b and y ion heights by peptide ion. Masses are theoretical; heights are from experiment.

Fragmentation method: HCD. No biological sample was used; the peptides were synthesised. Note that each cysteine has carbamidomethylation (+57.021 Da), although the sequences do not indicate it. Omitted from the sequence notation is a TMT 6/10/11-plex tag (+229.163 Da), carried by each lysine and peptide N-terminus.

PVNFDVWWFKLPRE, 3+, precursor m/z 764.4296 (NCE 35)
401.214: 160 y3 / 426.291: 130 b2 / 509.816: 100 y6^2+ / 514.298: 120 y4 / 540.334: 120 b3 / 602.856: 150 y7^2+ /
695.895: 130 y8^2+ / 745.430: 999 y9^2+ / 802.430: 859 b5 / 871.556: 120 y5 / 876.477: 60 y11^2+ / 889.495: 160 b10^2+ /
901.498: 350 b6 / 933.499: 120 y12^2+ / 946.037: 90 b11^2+ / 1018.625: 120 y6 / 1087.577: 140 b7 / 1204.704: 140 y7 /
1390.783: 60 y8

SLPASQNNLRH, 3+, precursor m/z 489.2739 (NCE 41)
156.077: 150 y1 / 312.178: 40 y2 / 317.202: 290 b1 / 425.262: 40 y3 / 430.286: 999 b2 / 527.339: 50 b3 /
539.305: 60 y4 / 598.376: 240 b4 / 653.348: 100 y5 / 685.408: 50 b5 / 781.406: 30 y6 / 868.438: 50 y7 /
939.476: 20 y8

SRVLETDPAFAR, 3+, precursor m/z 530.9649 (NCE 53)
175.119: 999 y1 / 237.155: 468 b2^2+ / 246.156: 146 y2 / 286.690: 42 b3^2+ / 317.202: 208 b1 / 343.232: 62 b4^2+ /
393.224: 146 y3 / 407.753: 156 b5^2+ / 458.277: 104 b6^2+ / 464.262: 177 y4 / 473.303: 52 b2 / 515.790: 603 b7^2+ /
561.314: 916 y5 / 564.317: 42 b8^2+ / 572.372: 21 b3 / 814.498: 42 b5 / 1030.573: 104 b7

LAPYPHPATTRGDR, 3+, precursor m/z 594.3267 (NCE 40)
175.119: 609 y1 / 252.138: 20 y4^2+ / 343.254: 290 b1 / 347.167: 40 y3 / 353.186: 10 y6^2+ / 414.291: 789 b2 /
437.230: 250 y8^2+ / 454.763: 20 b6^2+ / 503.268: 10 y4 / 505.760: 20 y9^2+ / 511.344: 120 b3 / 554.286: 90 y10^2+ /
589.332: 30 b9^2+ / 604.316: 10 y5 / 674.407: 999 b4 / 684.344: 50 y12^2+ / 719.863: 30 y13^2+ / 771.460: 20 b5 /
776.401: 30 y7 / 803.931: 60 b13^2+ / 873.454: 110 y8 / 908.519: 40 b6 / 1107.565: 30 y10

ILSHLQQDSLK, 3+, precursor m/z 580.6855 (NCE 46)
340.718: 150 b4^2+ / 343.254: 480 b1 / 376.276: 430 y1 / 397.260: 30 b5^2+ / 456.338: 529 b2 / 461.290: 20 b6^2+ /
489.360: 110 y2 / 543.370: 999 b3 / 576.392: 230 y3 / 680.429: 180 b4 / 691.419: 120 y4 / 793.513: 20 b5 /
819.477: 50 y5 / 947.536: 20 y6